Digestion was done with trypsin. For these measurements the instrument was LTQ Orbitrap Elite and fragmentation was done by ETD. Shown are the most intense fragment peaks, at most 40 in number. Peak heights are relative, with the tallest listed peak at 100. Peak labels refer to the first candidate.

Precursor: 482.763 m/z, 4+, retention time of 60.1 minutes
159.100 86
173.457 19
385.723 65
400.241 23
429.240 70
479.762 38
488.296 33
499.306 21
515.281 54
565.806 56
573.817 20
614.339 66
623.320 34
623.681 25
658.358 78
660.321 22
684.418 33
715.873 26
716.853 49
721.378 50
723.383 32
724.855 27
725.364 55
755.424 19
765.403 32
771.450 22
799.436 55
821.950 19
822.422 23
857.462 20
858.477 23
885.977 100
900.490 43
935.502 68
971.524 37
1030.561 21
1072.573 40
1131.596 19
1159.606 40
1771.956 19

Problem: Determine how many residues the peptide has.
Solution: The peptide is 17 residues long.

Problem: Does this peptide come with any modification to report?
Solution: Modifications to report: none.

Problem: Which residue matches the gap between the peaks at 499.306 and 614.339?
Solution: Delta = 115.033; match: aspartate (D) (residue mass 115.027).

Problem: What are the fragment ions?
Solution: 159.100 (z1), 400.241 (z3), 499.306 (z4), 614.339 (z5), 385.723 (z6^2+), 857.462 (z7), 429.240 (z7^2+), 479.762 (z8^2+), 515.281 (z9^2+), 565.806 (z10^2+), 623.320 (z11^2+), 721.378 (z13^2+), 488.296 (c4), 684.418 (c6), 799.436 (c7), 900.490 (c8), 971.524 (c9), 1072.573 (c10), 1159.606 (c11), 658.358 (c12^2+), 715.873 (c13^2+), 765.403 (c14^2+), 821.950 (c15^2+), 885.977 (c16^2+), 771.450 (z6+H), 858.477 (z7+H), 1030.561 (z9+H)

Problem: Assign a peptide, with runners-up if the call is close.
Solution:
1. SLNRVPDTATSRDVIQR 99%

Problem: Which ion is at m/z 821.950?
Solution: The signal at m/z 821.950 corresponds to c15^2+, namely the first 15 residues (SLNRVPDTATSRDVI), charge 2+.

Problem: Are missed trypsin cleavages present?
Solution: 2 missed, following R4 and R12.

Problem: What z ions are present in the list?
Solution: z1, z3, z4, z5, z6, z7, z8, z9, z10, z11 and z13.

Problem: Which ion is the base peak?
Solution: The peak at m/z 885.977 is assigned to c16^2+, which represents the first 16 residues (SLNRVPDTATSRDVIQ), charge 2+.